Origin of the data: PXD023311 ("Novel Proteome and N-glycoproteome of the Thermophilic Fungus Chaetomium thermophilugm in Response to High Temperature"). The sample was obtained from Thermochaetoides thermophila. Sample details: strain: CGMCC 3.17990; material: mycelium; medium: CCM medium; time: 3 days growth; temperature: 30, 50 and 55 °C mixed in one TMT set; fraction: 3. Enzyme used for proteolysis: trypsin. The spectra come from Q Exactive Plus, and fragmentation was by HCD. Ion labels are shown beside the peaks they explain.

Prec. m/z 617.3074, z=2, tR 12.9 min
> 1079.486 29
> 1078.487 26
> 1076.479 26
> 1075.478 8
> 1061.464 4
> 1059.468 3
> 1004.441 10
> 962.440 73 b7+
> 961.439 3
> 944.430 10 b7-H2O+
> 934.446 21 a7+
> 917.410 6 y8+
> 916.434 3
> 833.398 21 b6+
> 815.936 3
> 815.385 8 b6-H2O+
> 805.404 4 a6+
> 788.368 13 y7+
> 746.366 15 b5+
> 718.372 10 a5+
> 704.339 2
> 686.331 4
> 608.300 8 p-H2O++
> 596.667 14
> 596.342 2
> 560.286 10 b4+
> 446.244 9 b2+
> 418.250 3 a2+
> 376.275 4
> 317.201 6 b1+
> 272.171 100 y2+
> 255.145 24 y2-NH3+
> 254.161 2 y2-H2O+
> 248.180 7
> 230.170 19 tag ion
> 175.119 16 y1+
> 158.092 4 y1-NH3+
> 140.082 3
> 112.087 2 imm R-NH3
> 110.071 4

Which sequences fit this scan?
[TMT6plex]-SEGGWSEPR (secure)

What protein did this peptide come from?
Ubiquinone biosynthesis O-methyltransferase, mitochondrial (COQ3, G0S8Y6, Chaetomium thermophilum), residues 270 to 278.

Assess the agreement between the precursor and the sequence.
Calculated m/z: 617.3067; error: +1.1 ppm.